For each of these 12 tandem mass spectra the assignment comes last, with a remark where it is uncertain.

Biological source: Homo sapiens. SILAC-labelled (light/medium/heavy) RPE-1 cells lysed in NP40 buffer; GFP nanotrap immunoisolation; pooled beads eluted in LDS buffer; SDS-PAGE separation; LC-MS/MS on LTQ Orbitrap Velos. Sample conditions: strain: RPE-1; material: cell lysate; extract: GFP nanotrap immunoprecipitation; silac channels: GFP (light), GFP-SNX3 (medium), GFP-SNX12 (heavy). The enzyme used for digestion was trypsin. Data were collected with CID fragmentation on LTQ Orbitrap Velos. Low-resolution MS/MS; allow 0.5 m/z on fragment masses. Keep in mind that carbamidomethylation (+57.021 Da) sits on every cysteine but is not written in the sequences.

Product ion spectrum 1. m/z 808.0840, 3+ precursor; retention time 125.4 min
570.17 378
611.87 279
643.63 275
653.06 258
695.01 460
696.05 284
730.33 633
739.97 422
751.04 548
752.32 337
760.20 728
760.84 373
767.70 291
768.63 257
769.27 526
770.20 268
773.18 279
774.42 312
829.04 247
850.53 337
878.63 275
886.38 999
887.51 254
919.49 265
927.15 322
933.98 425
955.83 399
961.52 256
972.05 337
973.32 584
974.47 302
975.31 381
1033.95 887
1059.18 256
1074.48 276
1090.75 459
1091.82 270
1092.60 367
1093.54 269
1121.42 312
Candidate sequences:
1) ELSGTIK[+8.0142]EILGTAQSVGCNVDGR[+10.0083] | more likely than not
Assignments:
| m/z | ion |
|---|---|
| 570.17 | y5 |
| 730.33 | y6 |
| 769.27 | b15++ or y7-H2O |
| 886.38 | y8 |
| 887.51 | y8 M+1 |
| 927.15 | b18++ |
| 961.52 | b9-H2O |
| 973.32 | y9 |
| 974.47 | y9 M+1 |
| 1033.95 | b20++ |
| 1090.75 | y21++ |
| 1092.60 | b10 |
| 1093.54 | b10 M+1 |

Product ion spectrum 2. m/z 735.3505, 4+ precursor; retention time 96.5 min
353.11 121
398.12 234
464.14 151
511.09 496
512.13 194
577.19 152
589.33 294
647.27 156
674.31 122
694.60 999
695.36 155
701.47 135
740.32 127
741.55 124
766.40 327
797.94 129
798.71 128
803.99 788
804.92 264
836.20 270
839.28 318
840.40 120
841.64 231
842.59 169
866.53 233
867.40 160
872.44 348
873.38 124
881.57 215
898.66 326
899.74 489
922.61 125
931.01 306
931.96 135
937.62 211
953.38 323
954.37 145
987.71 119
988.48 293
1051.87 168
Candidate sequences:
1) EDGNILGHKLEYNYN[+0.9840]SHNVYIMADK | about even
2) EDGNILGHKLEYN[+0.9840]YNSHNVYIMADK | less likely
3) EDGNILGHKLEYNYNSHN[+0.9840]VYIMADK | less likely
4) EDGNILGHKLEYNYNSHNVYIMADK picked at isotope +1 | less likely
Assignments for the first candidate:
| m/z | ion |
|---|---|
| 464.14 | y4 |
| 511.09 | b5-H2O |
| 577.19 | y5 |
| 589.33 | y10++ |
| 740.32 | y6 |
| 766.40 | y19+++ |
| 803.99 | y20+++ |
| 836.20 | b8 |
| 839.28 | y7 |
| 840.40 | y7 M+1 |
| 872.44 | b15-H2O++ |
| 881.57 | b15++ |
| 898.66 | y23+++ |
| 953.38 | y8 |
| 954.37 | y8 M+1 |
| 987.71 | y16++ |
| 1051.87 | y17++ |

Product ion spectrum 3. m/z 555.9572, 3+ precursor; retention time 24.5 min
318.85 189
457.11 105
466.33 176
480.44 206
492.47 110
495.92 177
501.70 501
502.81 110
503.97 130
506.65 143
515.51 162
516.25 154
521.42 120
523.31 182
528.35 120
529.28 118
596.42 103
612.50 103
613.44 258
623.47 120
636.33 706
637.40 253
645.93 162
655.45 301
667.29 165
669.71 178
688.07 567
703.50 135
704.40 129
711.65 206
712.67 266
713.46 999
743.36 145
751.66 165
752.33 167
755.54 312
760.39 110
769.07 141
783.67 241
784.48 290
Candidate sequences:
1) VGSLDNAHHVPGGGNVK[+8.0142] | more likely than not
Assignments:
| m/z | ion |
|---|---|
| 318.85 | y7++ |
| 466.33 | b9++ |
| 636.33 | y7 |
| 637.40 | y7 M+1 |
| 655.45 | y13++ |
| 755.54 | y15++ |

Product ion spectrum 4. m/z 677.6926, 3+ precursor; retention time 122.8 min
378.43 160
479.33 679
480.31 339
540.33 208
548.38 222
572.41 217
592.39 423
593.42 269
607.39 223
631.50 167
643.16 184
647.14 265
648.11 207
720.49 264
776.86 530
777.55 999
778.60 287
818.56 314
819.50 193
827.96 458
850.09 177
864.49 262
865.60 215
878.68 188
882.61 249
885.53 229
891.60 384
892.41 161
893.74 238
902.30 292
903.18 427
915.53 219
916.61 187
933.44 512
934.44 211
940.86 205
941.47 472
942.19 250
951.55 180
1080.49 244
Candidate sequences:
1) LLSEEVFDFSSGQITQVK[+4.0251] | almost certain
PTMs: a SILAC label on K18 | Calculated mass: 2030.0510 Da | Backbone bonds with an ion: 12 of 17
Assignments:
| m/z | ion |
|---|---|
| 479.33 | y4 |
| 572.41 | b5 |
| 592.39 | y5 |
| 607.39 | y11++ |
| 720.49 | y6 |
| 776.86 | b14++ |
| 777.55 | y7 |
| 778.60 | y7 M+1 |
| 818.56 | b15-H2O++ or b7 |
| 864.49 | y8 |
| 882.61 | b16-H2O++ |
| 891.60 | b16++ |
| 903.18 | y16++ |
| 915.53 | b8-H2O |
| 933.44 | b8 |
| 934.44 | b8 M+1 |
| 940.86 | b17++ |
| 951.55 | y9 |
| 1080.49 | b9 |

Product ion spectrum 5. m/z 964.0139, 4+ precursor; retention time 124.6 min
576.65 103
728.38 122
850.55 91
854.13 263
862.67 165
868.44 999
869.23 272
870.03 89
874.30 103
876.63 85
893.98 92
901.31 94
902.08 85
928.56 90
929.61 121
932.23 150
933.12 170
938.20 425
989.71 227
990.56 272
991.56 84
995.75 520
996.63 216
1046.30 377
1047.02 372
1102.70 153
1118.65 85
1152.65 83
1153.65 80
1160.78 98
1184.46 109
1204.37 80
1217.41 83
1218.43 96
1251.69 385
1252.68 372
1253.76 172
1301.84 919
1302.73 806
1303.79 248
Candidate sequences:
1) K[+4.0251]GSITSVQAIYVPADDLTDPAPATTFAHLDATTVLSR[+6.0201] | highly likely
PTMs: a SILAC label on K1 and a heavy SILAC label on R37 | Calculated mass: 3852.0190 Da | Backbone bonds with an ion: 12 of 36
Assignments:
| m/z | ion |
|---|---|
| 854.13 | y16++ |
| 868.44 | y8 |
| 876.63 | b9 |
| 901.31 | y26+++ |
| 938.20 | y18++ |
| 989.71 | b10 |
| 995.75 | y19++ |
| 1046.30 | y20++ |
| 1102.70 | y21++ |
| 1118.65 | y10 |
| 1152.65 | b11 |
| 1217.41 | y23++ |
| 1251.69 | b12 |
| 1252.68 | b12 M+1 |
| 1301.84 | y25++ |

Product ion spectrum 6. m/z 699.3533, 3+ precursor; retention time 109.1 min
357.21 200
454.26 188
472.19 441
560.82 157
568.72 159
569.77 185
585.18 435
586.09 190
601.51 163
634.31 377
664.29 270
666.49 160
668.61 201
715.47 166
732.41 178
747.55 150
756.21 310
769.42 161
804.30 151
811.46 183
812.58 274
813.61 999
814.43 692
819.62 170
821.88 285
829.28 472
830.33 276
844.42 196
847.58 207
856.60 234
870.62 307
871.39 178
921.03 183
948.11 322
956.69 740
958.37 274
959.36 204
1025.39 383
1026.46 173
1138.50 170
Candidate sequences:
1) LASLSSHVTELEEDLDTAR[+10.0083] | almost certain
PTMs: a heavy SILAC label on R19 | Calculated mass: 2095.0309 Da | Backbone bonds with an ion: 8 of 18
Assignments:
| m/z | ion |
|---|---|
| 357.21 | y3 or a4 |
| 454.26 | b5-H2O or y4-H2O |
| 472.19 | y4 or b5 |
| 560.82 | b11-H2O++ |
| 569.77 | b11++ |
| 585.18 | y5 |
| 586.09 | y5 M+1 |
| 634.31 | b12++ |
| 756.21 | b14++ |
| 769.42 | y13++ |
| 829.28 | y7 |
| 830.33 | y7 M+1 |
| 856.60 | y15++ |
| 870.62 | b16++ |
| 921.03 | b17++ |
| 956.69 | y17++ or b18++ |
| 958.37 | y8 |
| 959.36 | y8 M+1 |
| 1025.39 | b10 |
| 1026.46 | b10 M+1 |
| 1138.50 | b11 |

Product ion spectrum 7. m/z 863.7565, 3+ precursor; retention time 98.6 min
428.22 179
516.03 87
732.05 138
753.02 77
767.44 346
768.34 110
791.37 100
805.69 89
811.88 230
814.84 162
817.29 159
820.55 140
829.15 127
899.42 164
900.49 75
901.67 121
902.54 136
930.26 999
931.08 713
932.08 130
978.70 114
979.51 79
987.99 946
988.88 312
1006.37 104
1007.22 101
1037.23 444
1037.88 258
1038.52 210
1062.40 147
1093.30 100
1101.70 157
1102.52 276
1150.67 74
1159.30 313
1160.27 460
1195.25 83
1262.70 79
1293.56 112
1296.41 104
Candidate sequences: no confident match

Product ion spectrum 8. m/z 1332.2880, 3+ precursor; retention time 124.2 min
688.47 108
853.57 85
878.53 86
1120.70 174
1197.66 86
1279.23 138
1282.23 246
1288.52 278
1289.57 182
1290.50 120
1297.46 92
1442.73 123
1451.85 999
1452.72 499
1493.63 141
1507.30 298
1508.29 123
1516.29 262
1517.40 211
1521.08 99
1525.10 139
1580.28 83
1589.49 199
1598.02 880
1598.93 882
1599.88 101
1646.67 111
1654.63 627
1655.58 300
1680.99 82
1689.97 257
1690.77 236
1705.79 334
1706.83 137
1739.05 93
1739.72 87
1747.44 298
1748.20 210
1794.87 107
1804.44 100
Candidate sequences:
1) FEIINAIYEPTEEECEWK[+8.0142]PDEEDEISEELK[+8.0142]EK[+8.0142] | highly likely
PTMs: a heavy SILAC label on K18, a heavy SILAC label on K30 and a heavy SILAC label on K32 | Calculated mass: 3993.8304 Da | Backbone bonds with an ion: 10 of 31
Assignments:
| m/z | ion |
|---|---|
| 688.47 | b6 |
| 878.53 | y7 |
| 1120.70 | y9 |
| 1279.23 | y20-H2O++ |
| 1288.52 | y20++ |
| 1442.73 | y23-H2O++ |
| 1451.85 | y23++ |
| 1493.63 | y12 |
| 1507.30 | y24-H2O++ |
| 1516.29 | y24++ |
| 1598.02 | y25++ |
| 1654.63 | y26++ |
| 1680.99 | y27-H2O++ |
| 1689.97 | y27++ |
| 1705.79 | y14 |
| 1706.83 | y14 M+1 |

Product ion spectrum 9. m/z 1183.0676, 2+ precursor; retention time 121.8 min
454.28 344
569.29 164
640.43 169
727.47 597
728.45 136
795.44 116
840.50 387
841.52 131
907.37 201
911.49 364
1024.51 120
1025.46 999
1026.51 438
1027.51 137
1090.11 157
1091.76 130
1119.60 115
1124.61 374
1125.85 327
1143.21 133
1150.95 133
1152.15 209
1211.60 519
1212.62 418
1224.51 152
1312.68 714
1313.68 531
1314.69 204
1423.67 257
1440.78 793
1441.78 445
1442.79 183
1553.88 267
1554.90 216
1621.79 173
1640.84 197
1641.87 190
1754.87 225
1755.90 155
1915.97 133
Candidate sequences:
1) TMM[+15.9949]ACGGSIQTSVNALSADVLGR[+10.0083] | about even
2) TM[+15.9949]MACGGSIQTSVNALSADVLGR[+10.0083] | about even
The peaks do not settle the modification site.
Assignments for the first candidate:
| m/z | ion |
|---|---|
| 454.28 | y4 |
| 569.29 | y5 |
| 640.43 | y6 |
| 727.47 | y7 |
| 728.45 | y7 M+1 |
| 840.50 | y8 |
| 841.52 | y8 M+1 |
| 907.37 | b9-H2O |
| 911.49 | y9 |
| 1025.46 | y10 |
| 1026.51 | y10 M+1 |
| 1124.61 | y11 |
| 1211.60 | y12 |
| 1212.62 | y12 M+1 |
| 1224.51 | b12-NH3 |
| 1312.68 | y13 |
| 1313.68 | y13 M+1 |
| 1423.67 | y14-NH3 |
| 1440.78 | y14 |
| 1441.78 | y14 M+1 |
| 1553.88 | y15 |
| 1554.90 | y15 M+1 |
| 1621.79 | b16-NH3 |
| 1640.84 | y16 |
| 1641.87 | y16 M+1 |
| 1754.87 | y18 |
| 1755.90 | y18 M+1 |

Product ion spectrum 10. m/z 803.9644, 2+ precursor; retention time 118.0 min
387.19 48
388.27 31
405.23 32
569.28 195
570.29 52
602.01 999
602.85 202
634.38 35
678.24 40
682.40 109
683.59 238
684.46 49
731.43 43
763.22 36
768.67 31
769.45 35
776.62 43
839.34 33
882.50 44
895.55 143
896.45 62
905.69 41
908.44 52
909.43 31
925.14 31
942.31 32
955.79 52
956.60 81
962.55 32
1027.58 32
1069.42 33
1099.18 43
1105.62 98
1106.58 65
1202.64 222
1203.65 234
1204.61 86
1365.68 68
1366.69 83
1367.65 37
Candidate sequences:
1) QIYPPINVLPSLSR[+10.0083] | highly likely
PTMs: a heavy SILAC label on R14 | Calculated mass: 1605.9118 Da | Backbone bonds with an ion: 6 of 13
Assignments:
| m/z | ion |
|---|---|
| 387.19 | b3-H2O |
| 405.23 | b3 |
| 569.28 | y5 |
| 570.29 | y5 M+1 |
| 602.01 | y11++ |
| 682.40 | y6 |
| 683.59 | y12++ |
| 895.55 | y8 |
| 896.45 | y8 M+1 |
| 908.44 | b8-NH3 |
| 909.43 | b8-NH3 M+1 |
| 1105.62 | y10 |
| 1106.58 | y10 M+1 |
| 1202.64 | y11 |
| 1365.68 | y12 |

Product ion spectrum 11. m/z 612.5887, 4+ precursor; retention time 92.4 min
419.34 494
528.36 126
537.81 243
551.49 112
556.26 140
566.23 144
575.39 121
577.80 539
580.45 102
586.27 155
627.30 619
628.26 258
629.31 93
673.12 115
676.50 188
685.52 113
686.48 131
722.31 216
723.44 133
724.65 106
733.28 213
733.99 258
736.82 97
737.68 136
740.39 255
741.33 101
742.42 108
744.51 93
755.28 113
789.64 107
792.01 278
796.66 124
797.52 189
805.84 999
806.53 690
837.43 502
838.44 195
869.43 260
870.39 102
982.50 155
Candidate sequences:
1) R[+10.0083]QGLEQFINK[+8.0142]IAGHPLAQNER[+10.0083] | almost certain
PTMs: a heavy SILAC label on R1, a heavy SILAC label on K10 and a heavy SILAC label on R21 | Calculated mass: 2446.3188 Da | Backbone bonds with an ion: 8 of 20
Assignments:
| m/z | ion |
|---|---|
| 419.34 | y7++ |
| 556.26 | y4 |
| 627.30 | y5 |
| 628.26 | y5 M+1 |
| 676.50 | y12++ |
| 722.31 | b6 or y6-H2O |
| 737.68 | b13++ |
| 740.39 | y6 |
| 741.33 | y6 M+1 |
| 805.84 | b14++ |
| 837.43 | y7 |
| 838.44 | y7 M+1 |
| 869.43 | b7 |
| 870.39 | b7 M+1 |
| 982.50 | b8 |

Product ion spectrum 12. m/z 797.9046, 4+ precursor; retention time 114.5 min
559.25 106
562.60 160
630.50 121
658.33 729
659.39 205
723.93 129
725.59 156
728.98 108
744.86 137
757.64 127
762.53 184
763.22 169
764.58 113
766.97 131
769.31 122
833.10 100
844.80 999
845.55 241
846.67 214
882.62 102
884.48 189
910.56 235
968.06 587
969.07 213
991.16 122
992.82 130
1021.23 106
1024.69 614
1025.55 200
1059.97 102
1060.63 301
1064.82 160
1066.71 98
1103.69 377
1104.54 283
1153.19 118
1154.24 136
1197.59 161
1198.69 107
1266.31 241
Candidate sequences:
1) R[+10.0083]DNYVPEVSALDQEIIEVDPDTK[+8.0142]EM[+15.9949]LK[+8.0142] | highly likely
PTMs: a heavy SILAC label on R1, a heavy SILAC label on K23, oxidation on M25 and a heavy SILAC label on K27 | Calculated mass: 3187.5805 Da | Backbone bonds with an ion: 10 of 26
Assignments:
| m/z | ion |
|---|---|
| 559.25 | b4 |
| 658.33 | b5 |
| 659.39 | b5 M+1 |
| 725.59 | y12++ |
| 769.31 | y20+++ |
| 844.80 | y22+++ |
| 882.62 | b23+++ |
| 884.48 | b7 |
| 910.56 | y15++ |
| 968.06 | y16++ |
| 1024.69 | y17++ |
| 1059.97 | y18++ |
| 1103.69 | y19++ |
| 1153.19 | y20++ |
| 1266.31 | y22++ |